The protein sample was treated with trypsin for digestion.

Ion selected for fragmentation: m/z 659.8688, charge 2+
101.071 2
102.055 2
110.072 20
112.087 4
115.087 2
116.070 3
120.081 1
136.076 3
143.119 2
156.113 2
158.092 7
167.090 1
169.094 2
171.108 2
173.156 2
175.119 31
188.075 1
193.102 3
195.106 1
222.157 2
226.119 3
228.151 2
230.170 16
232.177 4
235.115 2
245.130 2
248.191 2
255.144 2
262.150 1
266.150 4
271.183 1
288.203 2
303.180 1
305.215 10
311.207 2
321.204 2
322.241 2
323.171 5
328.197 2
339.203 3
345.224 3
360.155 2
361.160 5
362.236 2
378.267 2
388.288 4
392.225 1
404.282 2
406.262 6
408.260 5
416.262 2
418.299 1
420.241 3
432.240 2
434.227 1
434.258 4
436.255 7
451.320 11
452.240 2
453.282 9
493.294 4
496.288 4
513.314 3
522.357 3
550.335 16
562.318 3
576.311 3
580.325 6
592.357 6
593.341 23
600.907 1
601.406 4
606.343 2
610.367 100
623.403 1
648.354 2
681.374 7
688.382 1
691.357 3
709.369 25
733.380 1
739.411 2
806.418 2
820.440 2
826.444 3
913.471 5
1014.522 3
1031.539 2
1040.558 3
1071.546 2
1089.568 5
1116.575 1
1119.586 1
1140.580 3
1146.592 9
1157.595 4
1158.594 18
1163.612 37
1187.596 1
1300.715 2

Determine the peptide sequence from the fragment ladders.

The precursor, m/z 659.8688 with charge state 2+, has neutral mass 1317.723 Da.

y series from the C-terminal end, starting value H2O + H+ (19.018):
y1 175.119: +156.101 = R
y2 288.203: +113.084 = L/I
y3 345.224: +57.021 = G
y4 416.262: +71.038 = A
y5 513.314: +97.052 = P
y6 610.367: +97.053 = P
y7 739.411: +129.044 = E
y8 826.444: +87.033 = S
y9 913.471: +87.027 = S
Difference between MH+ and the last y ion: 405.26 = T with the terminal +304.21

b ions read from the N-terminal end; the starting point is a proton (1.007):
b1 406.262: +405.255 = T with the terminal +304.21
b2 493.294: +87.032 = S
b3 580.325: +87.031 = S
b4 709.369: +129.044 = E
b5 806.418: +97.049 = P
b? 1031.539: +225.121 = a gap consistent with P + Q
Last b ion to whole peptide (MH+, less water): 269.18 = a gap consistent with L/I + R

The spectrum is assigned to (+304.21)-TSSEPPAGLR, calculated mass 1317.721 Da. The mass differences alone cannot distinguish L from I.

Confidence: 0.99
Fragment matches: 610.367 y(6), 175.119 y(1), 709.369 b(4), 593.341 y(6)-NH3, 305.215 intact tag, 158.092 y(1)-NH3, 681.374 a(4), 436.255 PPAGL internal, 406.262 b(1), 580.325 b(3), 323.171 PPAG internal, 913.471 y(9), 266.150 PPA internal, 496.288 y(5)-NH3, 112.087 imm R-NH3, 493.294 b(2), 339.203 PAGL internal, 226.119 PAG internal, 513.314 y(5), 691.357 b(4)-H2O, 345.224 y(3), 826.444 y(8), 562.318 b(3)-H2O, 102.055 imm E, 1031.539 b(8), 328.197 y(3)-NH3, 806.418 b(5), 288.203 y(2), 378.267 a(1), 416.262 y(4), 739.411 y(7)